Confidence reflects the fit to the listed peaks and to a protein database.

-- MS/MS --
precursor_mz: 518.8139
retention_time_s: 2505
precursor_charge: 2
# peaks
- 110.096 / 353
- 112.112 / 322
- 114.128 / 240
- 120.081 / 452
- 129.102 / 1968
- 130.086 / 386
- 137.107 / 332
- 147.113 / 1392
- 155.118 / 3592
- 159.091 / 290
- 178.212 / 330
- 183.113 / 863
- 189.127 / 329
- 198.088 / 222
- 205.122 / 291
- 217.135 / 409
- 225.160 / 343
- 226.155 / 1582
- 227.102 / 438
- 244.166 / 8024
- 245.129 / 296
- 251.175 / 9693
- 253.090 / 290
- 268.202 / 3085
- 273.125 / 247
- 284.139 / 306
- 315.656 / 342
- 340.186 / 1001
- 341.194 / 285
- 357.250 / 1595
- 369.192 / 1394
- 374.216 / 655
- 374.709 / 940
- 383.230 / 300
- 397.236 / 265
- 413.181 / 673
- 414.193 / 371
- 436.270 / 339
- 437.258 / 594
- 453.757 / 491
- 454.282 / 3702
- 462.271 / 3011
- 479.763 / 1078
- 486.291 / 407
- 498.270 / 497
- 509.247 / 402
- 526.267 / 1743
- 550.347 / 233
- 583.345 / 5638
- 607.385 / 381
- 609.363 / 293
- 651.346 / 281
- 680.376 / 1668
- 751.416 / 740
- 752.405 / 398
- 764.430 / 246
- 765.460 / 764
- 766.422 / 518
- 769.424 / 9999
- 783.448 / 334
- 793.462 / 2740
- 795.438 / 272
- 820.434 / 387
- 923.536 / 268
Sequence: none found

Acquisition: Conditions of this sample: run type: standard; material: synthetic tryptic peptide pool. Tandem mass spectra were obtained on Orbitrap Fusion ETD by means of HCD fragmentation. Origin: chemical peptide synthesis.